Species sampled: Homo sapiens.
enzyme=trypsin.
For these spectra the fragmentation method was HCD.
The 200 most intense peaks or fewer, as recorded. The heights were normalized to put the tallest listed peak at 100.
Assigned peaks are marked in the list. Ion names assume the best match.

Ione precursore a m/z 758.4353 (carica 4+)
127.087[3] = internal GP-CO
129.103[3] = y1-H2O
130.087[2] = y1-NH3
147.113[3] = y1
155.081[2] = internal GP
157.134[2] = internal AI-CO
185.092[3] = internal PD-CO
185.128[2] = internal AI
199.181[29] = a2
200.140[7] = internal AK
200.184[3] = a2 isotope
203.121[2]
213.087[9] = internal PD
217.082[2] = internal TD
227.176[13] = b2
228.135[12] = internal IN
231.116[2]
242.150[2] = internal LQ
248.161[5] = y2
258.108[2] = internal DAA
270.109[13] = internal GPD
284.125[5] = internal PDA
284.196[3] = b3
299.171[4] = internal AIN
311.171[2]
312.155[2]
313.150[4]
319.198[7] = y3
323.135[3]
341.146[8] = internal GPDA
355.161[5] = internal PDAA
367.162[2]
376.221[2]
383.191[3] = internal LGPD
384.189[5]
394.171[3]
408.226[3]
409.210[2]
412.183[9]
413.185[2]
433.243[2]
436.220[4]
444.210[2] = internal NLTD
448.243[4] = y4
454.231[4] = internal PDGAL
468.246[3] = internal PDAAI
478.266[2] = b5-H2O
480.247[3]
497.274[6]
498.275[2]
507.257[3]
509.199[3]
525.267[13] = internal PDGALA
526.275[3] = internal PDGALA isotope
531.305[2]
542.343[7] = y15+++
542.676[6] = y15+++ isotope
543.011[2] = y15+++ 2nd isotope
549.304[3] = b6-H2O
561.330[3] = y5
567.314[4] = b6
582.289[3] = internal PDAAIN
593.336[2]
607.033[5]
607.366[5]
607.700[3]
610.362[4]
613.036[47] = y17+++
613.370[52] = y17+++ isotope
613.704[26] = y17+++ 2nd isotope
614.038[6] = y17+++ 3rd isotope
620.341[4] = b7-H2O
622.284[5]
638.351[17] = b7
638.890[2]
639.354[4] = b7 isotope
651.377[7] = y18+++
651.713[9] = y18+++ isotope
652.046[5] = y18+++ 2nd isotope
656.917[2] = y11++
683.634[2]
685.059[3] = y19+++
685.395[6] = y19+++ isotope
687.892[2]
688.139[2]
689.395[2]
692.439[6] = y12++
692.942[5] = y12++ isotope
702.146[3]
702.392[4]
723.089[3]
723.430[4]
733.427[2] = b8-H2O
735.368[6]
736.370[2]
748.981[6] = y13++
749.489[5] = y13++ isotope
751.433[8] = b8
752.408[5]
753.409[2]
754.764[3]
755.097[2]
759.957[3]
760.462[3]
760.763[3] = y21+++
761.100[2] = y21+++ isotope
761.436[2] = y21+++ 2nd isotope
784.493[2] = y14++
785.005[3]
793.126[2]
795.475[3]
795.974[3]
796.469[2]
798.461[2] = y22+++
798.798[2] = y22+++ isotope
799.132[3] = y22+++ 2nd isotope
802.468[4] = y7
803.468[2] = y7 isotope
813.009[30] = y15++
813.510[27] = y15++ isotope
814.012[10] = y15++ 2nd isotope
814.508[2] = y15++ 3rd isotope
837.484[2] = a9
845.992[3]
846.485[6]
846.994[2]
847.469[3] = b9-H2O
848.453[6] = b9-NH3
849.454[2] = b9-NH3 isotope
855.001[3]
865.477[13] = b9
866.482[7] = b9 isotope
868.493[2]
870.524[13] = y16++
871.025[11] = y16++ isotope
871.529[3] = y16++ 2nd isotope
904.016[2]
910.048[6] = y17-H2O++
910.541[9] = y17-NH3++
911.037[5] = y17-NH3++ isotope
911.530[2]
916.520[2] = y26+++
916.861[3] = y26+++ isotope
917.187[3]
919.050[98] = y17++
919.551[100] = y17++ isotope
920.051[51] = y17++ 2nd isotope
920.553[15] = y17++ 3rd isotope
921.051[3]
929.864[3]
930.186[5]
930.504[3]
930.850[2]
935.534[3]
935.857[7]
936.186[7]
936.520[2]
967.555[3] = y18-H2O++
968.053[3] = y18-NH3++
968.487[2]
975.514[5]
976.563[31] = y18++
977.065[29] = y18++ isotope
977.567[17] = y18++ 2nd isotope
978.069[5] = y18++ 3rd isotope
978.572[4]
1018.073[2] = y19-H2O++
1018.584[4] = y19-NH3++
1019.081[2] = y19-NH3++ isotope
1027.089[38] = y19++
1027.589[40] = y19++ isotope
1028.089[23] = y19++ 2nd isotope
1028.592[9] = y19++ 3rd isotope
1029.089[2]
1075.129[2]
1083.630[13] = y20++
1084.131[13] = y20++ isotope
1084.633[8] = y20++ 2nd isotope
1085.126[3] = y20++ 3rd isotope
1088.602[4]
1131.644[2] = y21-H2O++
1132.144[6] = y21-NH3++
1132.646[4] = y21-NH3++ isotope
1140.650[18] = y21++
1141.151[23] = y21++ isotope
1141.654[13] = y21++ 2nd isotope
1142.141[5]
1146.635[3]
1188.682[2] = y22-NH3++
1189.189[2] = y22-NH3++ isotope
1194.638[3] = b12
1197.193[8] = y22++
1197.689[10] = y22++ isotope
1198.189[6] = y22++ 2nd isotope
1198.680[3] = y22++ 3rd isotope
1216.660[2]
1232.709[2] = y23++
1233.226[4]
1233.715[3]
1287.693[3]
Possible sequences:
#1 LLGPDAAINLTDPDGALAKRLLLQLEATK (prob. 99%)
Mods: none
Formula: C135H232N36O42
Calculated mass: 3029.7125 Da
Mass error: -0.1 ppm
Matched intensity: 83%
Bond coverage: 21 of 28
Protein match: Dynactin subunit 2 (DCTN2, Q13561)
Organism: Homo sapiens
Observed mass: 3029.712 Da